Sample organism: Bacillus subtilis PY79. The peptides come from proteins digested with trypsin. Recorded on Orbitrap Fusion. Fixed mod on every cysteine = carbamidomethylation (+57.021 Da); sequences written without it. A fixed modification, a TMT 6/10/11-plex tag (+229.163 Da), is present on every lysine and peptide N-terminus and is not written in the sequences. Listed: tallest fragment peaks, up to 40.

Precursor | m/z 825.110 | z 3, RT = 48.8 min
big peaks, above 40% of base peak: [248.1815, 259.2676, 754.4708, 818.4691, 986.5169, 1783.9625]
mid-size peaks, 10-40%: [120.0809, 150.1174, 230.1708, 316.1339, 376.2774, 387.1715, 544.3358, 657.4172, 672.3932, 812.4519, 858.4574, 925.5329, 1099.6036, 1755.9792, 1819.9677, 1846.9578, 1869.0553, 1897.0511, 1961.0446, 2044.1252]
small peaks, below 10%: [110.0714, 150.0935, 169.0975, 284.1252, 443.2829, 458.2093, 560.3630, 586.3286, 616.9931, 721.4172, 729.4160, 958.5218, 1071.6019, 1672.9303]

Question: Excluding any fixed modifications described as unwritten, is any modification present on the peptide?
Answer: Yes, record oxidation on M11 and oxidation on M18.

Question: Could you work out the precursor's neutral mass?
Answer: M = (m/z − 1.00728) × 3 = 2472.308 Da.

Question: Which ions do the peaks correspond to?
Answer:
y1+ +K 376.2774
y4+ +PTM(ox) 721.4172
y5+ +P 818.4691
b2+ +NV 443.2829
b3+ +T 544.3358
b4+ +Q 672.3932
b5+ +G 729.4160
b6+ +E 858.4574
b7+ +Q 986.5169
b8+ +I 1099.6036
y3-CH4SO+ 560.3630
y4-CH4SO+ 657.4172
y5-CH4SO+ 754.4708
a7+ 958.5218
a8+ 1071.6019
internal PAM(ox) 316.1339
internal PAM(ox)A 387.1715
internal PAM(ox)AA 458.2093
whole tag 230.1708

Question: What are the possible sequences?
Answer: NVTQGEQIPAM(ox)AAVPPTM(ox)K
Reliability: very strong, 99%
Other possibilities: none

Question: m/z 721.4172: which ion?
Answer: For m/z 721.4172, the assignment is y4+: the last 4 residues (PTMK), charge 1+.

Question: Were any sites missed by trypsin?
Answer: Count: 0.

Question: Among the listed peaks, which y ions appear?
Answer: y1, y4 and y5.